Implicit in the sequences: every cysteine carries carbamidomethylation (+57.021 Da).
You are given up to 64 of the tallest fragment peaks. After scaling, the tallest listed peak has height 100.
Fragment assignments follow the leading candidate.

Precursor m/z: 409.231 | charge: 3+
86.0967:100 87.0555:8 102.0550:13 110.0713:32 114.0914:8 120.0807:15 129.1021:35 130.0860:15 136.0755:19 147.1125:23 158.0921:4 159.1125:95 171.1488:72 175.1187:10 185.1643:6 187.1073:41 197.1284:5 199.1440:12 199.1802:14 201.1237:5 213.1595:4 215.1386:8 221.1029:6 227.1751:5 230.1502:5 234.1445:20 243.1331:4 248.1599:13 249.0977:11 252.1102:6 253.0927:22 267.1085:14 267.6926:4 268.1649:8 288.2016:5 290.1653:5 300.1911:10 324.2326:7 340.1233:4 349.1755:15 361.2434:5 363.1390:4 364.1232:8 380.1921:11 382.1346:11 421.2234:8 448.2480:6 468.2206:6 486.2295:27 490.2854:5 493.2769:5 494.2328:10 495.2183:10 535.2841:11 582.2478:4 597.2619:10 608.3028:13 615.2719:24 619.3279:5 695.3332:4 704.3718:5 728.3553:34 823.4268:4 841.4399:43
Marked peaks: y1 (147.1125), y2 (234.1445), y4 (486.2295), y5 (615.2719), y6 (728.3553), y7 (841.4399), y7++ (421.2234), b2 (199.1440), y1-H2O (129.1021), y1-NH3 (130.0860), y4-H2O (468.2206), y5-H2O (597.2619), y7-H2O (823.4268), b3-H2O (268.1649), a2 (171.1488), internal VS-CO (159.1125), internal VL-CO (185.1643), internal VS (187.1073), internal LL-CO (199.1802), internal VL (213.1595), internal LE-CO (215.1386), internal LL (227.1751), internal LE (243.1331), internal EH-H2O (249.0977), internal HD (253.0927), internal EH (267.1085), internal SVL (300.1911), internal HDS (340.1233), internal EHD-H2O (364.1232), internal LEH (380.1921), internal EHD (382.1346), internal LLEH (493.2769), internal LEHD (495.2183), Imm-L/I (86.0967), Imm-E (102.0550), Imm-H (110.0713)
Peptide: VVSVLLEHDSK (near certain)
Mods: none
Monoisotopic mass: 1224.6714 Da
Explained intensity: 78%
Backbone bonds with an ion: 7 of 10
Source protein: ANK (MEDL_67026, A0A8S3VL63)
Residues: 171-181
Protein's organism: Mytilus edulis
Neutral mass: 1224.671 Da
Order not fixed by the main ion series: S3-V4, H8-D9

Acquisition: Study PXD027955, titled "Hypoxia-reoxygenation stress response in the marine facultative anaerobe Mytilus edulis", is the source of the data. The sample is from Mytilus edulis. Experimental condition: material: digestive gland mitochondria; extract: phosphoprotein enrichment; treatment: hypoxia-reoxygenation (10 min anoxia, 15 min reoxygenation). enzyme=trypsin. Measurements were performed with Q Exactive as the instrument.